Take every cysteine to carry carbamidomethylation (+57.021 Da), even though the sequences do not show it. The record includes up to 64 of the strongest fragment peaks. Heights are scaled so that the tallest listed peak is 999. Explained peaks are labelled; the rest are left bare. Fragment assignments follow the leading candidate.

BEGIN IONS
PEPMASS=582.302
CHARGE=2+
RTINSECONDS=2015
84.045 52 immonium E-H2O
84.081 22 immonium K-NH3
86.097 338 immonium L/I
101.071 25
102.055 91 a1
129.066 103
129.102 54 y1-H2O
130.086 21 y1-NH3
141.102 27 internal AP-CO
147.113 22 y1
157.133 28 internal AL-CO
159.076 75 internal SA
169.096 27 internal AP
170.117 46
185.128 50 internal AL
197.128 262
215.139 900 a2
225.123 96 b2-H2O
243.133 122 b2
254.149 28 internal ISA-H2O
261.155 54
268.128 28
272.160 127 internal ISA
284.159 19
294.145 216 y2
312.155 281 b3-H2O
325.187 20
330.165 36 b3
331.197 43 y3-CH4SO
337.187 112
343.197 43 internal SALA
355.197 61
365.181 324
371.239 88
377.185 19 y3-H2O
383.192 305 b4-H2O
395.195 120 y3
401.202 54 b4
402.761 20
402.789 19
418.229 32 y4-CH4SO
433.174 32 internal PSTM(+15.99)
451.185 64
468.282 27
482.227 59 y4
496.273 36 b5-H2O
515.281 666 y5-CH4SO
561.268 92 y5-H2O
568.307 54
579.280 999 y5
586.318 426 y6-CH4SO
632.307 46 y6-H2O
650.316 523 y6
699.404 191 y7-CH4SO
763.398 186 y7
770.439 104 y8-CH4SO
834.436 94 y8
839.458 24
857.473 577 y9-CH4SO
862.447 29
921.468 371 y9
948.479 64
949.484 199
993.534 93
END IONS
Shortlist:
  EISALAPSTM(+15.99)K, 99%
Chemical formula: C49H86N12O18S; Monoisotopic mass: 1162.5904 Da; Backbone bonds with an ion: 9 of 10

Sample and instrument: Species: Schistosoma mansoni. Sample details: material: esophageal fragment of adult worm; time: adult, 45 days after mouse infection. Digest: trypsin. Instrument of acquisition: Q Exactive HF.